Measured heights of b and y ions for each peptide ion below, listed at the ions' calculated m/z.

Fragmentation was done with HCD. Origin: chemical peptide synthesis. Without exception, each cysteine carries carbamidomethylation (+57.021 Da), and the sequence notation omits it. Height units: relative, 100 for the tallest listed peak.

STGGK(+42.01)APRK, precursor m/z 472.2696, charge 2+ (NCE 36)
147.113 8 y1
189.087 18 b2
303.130 1 b4
321.208 7 y5++
349.719 15 y6++
378.230 30 y7++
400.267 32 y3
428.754 17 y8++
471.304 41 y4
641.409 9 y5
698.431 22 y6
755.452 100 y7
856.500 2 y8

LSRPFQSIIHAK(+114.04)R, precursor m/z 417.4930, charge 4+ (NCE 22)
175.119 1 y1
201.123 3 b2
313.180 4 y4++
357.224 1 b3
365.206 3 b6++
369.722 3 y5++
408.722 1 b7++
417.257 44 y2
417.572 3 b11+++
426.264 1 y6++
469.780 13 y7++
488.294 4 y3
489.616 10 y11+++
518.627 100 y12+++
533.809 4 y8++
601.346 3 b5
625.353 5 y4
655.870 2 y10++
738.437 2 y5
816.436 2 b7
929.520 1 b8

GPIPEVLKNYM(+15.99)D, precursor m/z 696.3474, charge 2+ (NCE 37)
155.081 100 b2
268.166 6 b3
281.080 9 y2
444.144 4 y3
558.186 3 y4
562.768 5 y9++
686.281 14 y5
799.365 9 y6
898.434 8 y7
1027.476 4 y8
1124.529 9 y9